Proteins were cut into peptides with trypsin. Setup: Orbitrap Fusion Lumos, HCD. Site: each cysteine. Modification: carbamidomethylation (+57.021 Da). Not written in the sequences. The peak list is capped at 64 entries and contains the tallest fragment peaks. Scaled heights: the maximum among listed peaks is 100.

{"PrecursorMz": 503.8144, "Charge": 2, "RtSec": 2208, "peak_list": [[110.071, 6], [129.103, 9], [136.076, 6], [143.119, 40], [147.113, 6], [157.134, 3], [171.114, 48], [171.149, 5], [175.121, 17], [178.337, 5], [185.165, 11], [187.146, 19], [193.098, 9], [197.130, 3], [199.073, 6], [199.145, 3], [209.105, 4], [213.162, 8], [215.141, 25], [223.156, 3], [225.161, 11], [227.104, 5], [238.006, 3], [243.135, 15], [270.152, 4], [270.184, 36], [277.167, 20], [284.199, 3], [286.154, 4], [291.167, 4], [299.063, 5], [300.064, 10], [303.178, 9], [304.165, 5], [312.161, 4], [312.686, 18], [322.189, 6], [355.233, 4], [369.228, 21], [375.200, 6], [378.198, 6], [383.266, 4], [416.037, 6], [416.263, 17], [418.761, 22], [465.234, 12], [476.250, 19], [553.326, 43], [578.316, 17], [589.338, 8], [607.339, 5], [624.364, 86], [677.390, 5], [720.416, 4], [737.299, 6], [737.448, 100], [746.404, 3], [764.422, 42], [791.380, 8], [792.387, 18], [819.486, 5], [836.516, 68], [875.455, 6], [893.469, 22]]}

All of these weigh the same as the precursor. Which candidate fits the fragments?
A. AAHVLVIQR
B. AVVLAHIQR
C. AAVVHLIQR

B

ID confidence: 99%
Annotation:
- 737.45: y6
- 624.36: y5
- 836.52: y7
- 171.11: b2
- 553.33: y4
- 143.12: a2
- 270.18: b3
- 418.76: y7²⁺
- 369.23: y6²⁺
- 277.17: y4²⁺
- 312.69: y5²⁺
- 175.12: y1
- 416.26: y3
- 185.17: int. VL-CO
- 303.18: y2
- 213.16: int. VL
- 322.19: int. LAH
- 110.07: imm. H
- 607.34: y5-NH3
- 819.49: y7-NH3
- 171.15: int. VV-CO
- 720.42: y6-NH3
- 286.15: y2-NH3
- 209.11: int. AH
- 383.27: b4
- 284.20: int. VLA
- 199.15: int. VV